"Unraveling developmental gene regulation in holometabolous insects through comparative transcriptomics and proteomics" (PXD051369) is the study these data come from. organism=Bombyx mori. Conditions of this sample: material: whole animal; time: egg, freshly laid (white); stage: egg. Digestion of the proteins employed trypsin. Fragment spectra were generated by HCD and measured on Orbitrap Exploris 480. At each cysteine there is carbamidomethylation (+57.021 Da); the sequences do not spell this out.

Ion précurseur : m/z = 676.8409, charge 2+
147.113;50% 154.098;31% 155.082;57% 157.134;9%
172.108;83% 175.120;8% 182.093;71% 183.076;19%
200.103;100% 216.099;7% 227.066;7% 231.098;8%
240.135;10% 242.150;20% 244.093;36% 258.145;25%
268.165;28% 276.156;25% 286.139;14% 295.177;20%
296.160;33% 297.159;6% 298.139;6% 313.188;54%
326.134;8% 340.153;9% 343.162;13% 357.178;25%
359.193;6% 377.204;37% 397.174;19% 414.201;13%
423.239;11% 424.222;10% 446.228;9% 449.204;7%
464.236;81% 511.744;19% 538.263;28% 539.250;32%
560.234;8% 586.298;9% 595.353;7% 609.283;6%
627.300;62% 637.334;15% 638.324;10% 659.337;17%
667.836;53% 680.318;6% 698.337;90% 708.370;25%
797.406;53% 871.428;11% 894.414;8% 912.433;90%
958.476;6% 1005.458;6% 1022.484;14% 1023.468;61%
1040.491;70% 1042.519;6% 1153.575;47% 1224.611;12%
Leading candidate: QAIQDVAYSTEK [0.99]
Modified residues: none | Calculated mass: 1351.6620 Da | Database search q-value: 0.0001 | Neutral mass: 1351.667 Da
Interpreted peaks: 147.113 -> y1, 276.156 -> y2, 377.204 -> y3, 464.236 -> y4, 627.300 -> y5, 698.337 -> y6, 797.406 -> y7, 912.433 -> y8, 1040.491 -> y9, 1153.575 -> y10, 1224.611 -> y11, 200.103 -> b2, 313.188 -> b3, 258.145 -> y2-18, 359.193 -> y3-18, 446.228 -> y4-18, 894.414 -> y8-18, 1022.484 -> y9-18, 1023.468 -> y9-17, 511.744 -> y9-18^2, 182.093 -> b2-18, 183.076 -> b2-17, 295.177 -> b3-18, 296.160 -> b3-17, 423.239 -> b4-18, 424.222 -> b4-17, 538.263 -> b5-18, 539.250 -> b5-17, 637.334 -> b6-18, 708.370 -> b7-18, 871.428 -> b8-18, 172.108 -> a2, 667.836 -> parent-18^2, 216.099 -> internal QD-28, 231.098 -> internal TE, 242.150 -> internal IQ, 244.093 -> internal QD, 286.139 -> internal DVA, 343.162 -> internal QDV, 357.178 -> internal IQD, 414.201 -> internal QDVA, 449.204 -> internal DVAY